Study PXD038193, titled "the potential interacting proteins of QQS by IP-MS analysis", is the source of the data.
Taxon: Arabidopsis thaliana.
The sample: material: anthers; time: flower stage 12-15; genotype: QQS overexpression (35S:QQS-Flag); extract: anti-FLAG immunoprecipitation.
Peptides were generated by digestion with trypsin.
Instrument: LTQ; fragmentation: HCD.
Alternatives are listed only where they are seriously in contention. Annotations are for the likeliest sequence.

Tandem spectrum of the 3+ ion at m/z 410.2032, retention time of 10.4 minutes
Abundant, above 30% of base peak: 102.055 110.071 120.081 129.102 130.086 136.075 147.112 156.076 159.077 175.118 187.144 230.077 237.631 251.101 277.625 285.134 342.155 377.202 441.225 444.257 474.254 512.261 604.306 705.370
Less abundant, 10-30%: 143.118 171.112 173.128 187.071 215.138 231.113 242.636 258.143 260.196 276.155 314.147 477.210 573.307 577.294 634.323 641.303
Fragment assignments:
  147.11 y1 +K
  276.16 y2 +E
  377.20 y3 +T
  474.25 y4 +P
  237.63 y4 2+
  285.13 b2 +FH
  342.16 b3 +G
  441.23 b4 +V
  512.26 b5 +A
  641.30 b6 +E
  129.10 y1-H2O
  130.09 y1-NH3
  258.14 y2-H2O
  143.12 internal-VA-CO
  171.11 internal-VA
  102.06 immonium E
  110.07 immonium H
  120.08 immonium F
Peptide call: FHGVAENPTEK
Est. probability: 0.99
Mods: none | Molecular formula: C54H81N15O18 | Error: -0.5 ppm | Intensity explained: 56% | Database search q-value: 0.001 | Order not shown by the fragments: F1-H2